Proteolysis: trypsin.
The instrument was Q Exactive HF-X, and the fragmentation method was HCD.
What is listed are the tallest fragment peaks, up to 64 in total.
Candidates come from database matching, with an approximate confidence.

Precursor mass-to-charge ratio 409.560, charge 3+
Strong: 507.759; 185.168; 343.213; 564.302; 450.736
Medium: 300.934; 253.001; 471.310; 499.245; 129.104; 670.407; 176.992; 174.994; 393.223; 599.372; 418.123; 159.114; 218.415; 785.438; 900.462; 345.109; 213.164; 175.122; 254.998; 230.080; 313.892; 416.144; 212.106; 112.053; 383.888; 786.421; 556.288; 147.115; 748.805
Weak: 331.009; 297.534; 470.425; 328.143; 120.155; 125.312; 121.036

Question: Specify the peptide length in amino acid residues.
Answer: Length: 11 residues.

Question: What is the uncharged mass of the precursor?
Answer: 1225.658 Da [(m/z − 1.00728) × 3].

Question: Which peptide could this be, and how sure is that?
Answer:
1) VLNDDAQKPAR | 99%

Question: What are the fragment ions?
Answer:
| m/z | ion |
|---|---|
| 175.122 | y1 |
| 185.168 | a2 |
| 213.164 | b2 |
| 230.080 | internal ND |
| 343.213 | y3 |
| 345.109 | internal NDD |
| 393.223 | y7 2+ |
| 416.144 | internal NDDA |
| 450.736 | y8 2+ |
| 471.310 | y4 |
| 499.245 | y9-NH3 2+ |
| 507.759 | y9 2+ |
| 564.302 | y10 2+ |
| 599.372 | y5 |
| 670.407 | y6 |
| 785.438 | y7 |
| 900.462 | y8 |

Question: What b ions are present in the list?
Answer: b2.

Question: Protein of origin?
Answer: Arginine--tRNA ligase (argS, A0AAW9K761, Carnobacterium maltaromaticum), residues 527 to 537.